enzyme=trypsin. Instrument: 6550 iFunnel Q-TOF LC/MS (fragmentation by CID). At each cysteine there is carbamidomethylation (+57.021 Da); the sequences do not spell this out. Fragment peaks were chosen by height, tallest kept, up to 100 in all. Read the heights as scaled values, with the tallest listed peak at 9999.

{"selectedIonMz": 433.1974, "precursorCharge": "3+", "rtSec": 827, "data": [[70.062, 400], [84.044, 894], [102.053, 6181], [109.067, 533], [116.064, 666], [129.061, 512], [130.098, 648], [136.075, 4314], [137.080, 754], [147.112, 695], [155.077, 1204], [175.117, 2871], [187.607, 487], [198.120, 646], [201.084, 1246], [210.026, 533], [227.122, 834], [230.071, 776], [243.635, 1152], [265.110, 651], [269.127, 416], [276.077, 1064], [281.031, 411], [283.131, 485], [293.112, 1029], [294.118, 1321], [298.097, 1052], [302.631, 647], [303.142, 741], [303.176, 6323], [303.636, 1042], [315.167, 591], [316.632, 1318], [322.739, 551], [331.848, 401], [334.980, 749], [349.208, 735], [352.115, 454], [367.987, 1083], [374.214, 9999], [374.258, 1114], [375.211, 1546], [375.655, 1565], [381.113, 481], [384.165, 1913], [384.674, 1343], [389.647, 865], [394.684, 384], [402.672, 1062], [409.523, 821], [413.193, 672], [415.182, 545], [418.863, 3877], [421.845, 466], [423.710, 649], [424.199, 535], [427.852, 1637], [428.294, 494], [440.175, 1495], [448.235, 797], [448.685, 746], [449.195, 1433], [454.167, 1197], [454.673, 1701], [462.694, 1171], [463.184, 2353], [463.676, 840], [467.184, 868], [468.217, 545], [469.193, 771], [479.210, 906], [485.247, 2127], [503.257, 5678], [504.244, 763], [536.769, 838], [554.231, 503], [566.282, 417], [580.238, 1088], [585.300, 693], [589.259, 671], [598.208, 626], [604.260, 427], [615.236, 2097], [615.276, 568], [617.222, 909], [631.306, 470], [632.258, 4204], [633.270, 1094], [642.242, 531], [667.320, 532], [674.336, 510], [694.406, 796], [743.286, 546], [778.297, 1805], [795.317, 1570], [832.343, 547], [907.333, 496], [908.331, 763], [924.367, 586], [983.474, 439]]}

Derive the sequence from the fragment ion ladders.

A neutral mass of 1296.570 Da follows from the precursor at m/z 433.1974 with charge 3+.

y ladder, starting at 19.018 for water plus a proton, read from the C-terminus:
y1 175.117: +156.099 = R
y ion 303.176: +128.059 = a mass that would fit Q, or A + G
y ion 374.214: +71.038 = A
y ion 503.257: +129.043 = E
Last y -> MH+ (whole peptide): 794.32 = residues not identified by this step

b series, N-terminal residue first, counted from a proton (1.007):
b2 298.097: +297.090 = a mass that would fit C(+57.02) + H
b3 469.193: +171.096 = K(+43.01)
b4 632.258: +163.065 = Y
b5 795.317: +163.059 = Y
b6 924.367: +129.050 = E

The steps fix [297.090]K(carb)YYEA[128.059]R, where a mass stands for residues that they leave open.

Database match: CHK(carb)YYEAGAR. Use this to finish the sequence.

297.090 Da is C(cam)H, whose residues add up to 297.090.
128.059 Da is GA, whose residues add up to 128.059.
The whole peptide comes to 1296.567 Da, against 1296.570 measured.

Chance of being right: 90%
Explained peaks: [(175.12, "y1 +R"), (303.18, "y3 +GA"), (374.21, "y4 +A"), (503.26, "y5 +E"), (298.10, "b2 +CH"), (469.19, "b3 +K(carb)"), (632.26, "b4 +Y"), (316.63, "b4^2"), (795.32, "b5 +Y"), (924.37, "b6 +E"), (462.69, "b6^2"), (485.25, "y5-H2O"), (983.47, "y8-NH3"), (615.24, "b4-NH3"), (778.30, "b5-NH3"), (389.65, "b5-NH3^2"), (907.33, "b6-NH3"), (454.17, "b6-NH3^2"), (604.26, "a4"), (84.04, "imm E-H2O"), (102.05, "imm E"), (136.08, "imm Y")]